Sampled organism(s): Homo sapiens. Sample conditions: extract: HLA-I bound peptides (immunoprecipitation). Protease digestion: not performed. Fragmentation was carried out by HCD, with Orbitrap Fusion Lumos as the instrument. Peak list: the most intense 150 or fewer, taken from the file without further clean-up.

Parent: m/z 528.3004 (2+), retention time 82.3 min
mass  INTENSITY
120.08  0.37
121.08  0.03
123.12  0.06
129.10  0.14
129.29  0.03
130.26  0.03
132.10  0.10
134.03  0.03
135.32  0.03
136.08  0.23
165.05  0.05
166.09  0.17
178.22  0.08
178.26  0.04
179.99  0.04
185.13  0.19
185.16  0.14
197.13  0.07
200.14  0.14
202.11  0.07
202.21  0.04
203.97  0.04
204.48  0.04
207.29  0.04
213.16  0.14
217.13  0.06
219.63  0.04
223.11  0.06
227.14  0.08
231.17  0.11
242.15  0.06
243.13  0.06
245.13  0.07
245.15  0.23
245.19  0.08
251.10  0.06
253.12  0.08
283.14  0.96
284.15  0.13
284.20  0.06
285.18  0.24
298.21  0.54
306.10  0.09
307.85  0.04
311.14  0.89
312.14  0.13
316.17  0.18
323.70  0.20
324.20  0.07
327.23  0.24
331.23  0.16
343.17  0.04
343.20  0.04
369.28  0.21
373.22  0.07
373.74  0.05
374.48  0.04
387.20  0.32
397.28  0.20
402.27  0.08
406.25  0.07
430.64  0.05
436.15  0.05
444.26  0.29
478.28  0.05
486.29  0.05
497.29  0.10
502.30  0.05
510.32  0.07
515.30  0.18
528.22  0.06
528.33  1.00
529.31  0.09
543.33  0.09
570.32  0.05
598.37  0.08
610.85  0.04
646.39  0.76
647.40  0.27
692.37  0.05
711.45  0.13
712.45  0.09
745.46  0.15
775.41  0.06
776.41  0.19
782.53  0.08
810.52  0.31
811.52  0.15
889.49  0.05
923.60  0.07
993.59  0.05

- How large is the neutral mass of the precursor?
  1054.586 Da, from (m/z − 1.00728) × 2.

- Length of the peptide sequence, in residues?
  The peptide has 9 residues.

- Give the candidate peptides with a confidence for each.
  FYVPFAKAL
Confidence in the match: confident

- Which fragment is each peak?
  120.08 is imm. F, 121.08 is imm. F isotope, 132.10 is y1+, 136.08 is imm. Y, 185.13 is y2-H2O+, 283.14 is a2+, 284.15 is a2+ isotope, 311.14 is b2+, 312.14 is b2+ isotope, 316.17 is internal PFA, 323.70 is y6++, 324.20 is y6++ isotope, 331.23 is y3+, 402.27 is y4+, 444.26 is internal PFAK, 515.30 is internal PFAKA, 646.39 is y6+, 647.40 is y6+ isotope, 745.46 is y7+

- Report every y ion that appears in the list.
  y1, y3, y4, y6 and y7.

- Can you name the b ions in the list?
  b2.

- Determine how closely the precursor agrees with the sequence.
  Error in ppm: +1.0 (calculated m/z 528.2999).